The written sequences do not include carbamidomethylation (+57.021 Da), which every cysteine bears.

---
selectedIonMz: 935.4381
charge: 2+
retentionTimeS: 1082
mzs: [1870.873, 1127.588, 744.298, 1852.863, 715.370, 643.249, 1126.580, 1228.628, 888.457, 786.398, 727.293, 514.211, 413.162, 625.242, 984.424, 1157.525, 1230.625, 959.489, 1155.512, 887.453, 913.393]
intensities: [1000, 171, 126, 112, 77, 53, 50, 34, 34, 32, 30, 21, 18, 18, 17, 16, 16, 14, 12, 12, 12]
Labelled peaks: 715.370 = y6+; 786.398 = y7+; 887.453 = y8+; 1126.580 = y11+; 413.162 = b4+; 514.211 = b5+; 643.249 = b6+; 744.298 = b7+; 1155.512 = b12+; 625.242 = b6-H2O+
Rank 1: DPAETETPAATAPVNETR
Confidence: probable
PTMs: none; Chemical formula: C77H124N22O32; Monoisotopic mass: 1868.8752 Da; Backbone bonds with an ion: 7 of 17; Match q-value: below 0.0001; Organism: Periconia digitata; Precursor neutral mass: 1868.862 Da; Order not fixed by the main ion series: D1-E4, P8-A10, P13-R18

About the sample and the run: The biological source of the sample is Periconia digitata. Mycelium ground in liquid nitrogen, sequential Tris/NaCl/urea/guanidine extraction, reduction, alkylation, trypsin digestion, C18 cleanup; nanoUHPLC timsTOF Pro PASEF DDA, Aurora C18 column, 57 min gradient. The proteins were cleaved with trypsin. The mass spectrometer was timsTOF Pro.